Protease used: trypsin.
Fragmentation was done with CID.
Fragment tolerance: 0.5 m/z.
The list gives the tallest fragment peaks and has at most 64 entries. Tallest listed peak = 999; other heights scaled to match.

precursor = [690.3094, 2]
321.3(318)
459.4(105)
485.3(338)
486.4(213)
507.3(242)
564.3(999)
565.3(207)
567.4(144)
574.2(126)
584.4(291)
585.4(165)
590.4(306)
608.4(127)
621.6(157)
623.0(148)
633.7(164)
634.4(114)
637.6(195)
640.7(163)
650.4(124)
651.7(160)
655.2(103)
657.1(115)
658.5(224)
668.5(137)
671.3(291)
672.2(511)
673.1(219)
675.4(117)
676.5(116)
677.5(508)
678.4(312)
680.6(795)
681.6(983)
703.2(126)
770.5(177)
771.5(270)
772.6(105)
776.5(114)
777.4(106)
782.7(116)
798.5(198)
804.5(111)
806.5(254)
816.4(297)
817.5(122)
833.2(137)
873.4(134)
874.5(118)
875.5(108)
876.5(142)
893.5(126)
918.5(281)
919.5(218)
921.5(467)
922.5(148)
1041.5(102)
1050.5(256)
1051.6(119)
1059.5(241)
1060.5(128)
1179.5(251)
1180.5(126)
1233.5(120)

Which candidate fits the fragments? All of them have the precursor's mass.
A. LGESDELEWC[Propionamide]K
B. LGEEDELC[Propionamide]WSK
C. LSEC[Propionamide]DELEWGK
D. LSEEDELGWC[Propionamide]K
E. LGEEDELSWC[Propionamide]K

Choose D, LSEEDELGWC[Propionamide]K.

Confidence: 0.90
Peak labels:
ion	m/z
y4	564.3
precursor-18^2+	681.6
y5	677.5
y7	921.5
y2	321.3
y9^2+	590.4
b7	816.4
y8	1050.5
y6	806.5
y9	1179.5
y3	507.3
b9	1059.5
y4 isotope	565.3
b7-18	798.5
y7 isotope	922.5
b8	873.4
b9 isotope	1060.5
b5	574.2
y9 isotope	1180.5
b7 isotope	817.5
b10	1233.5
y8 isotope	1051.6
b4	459.4
b9-18	1041.5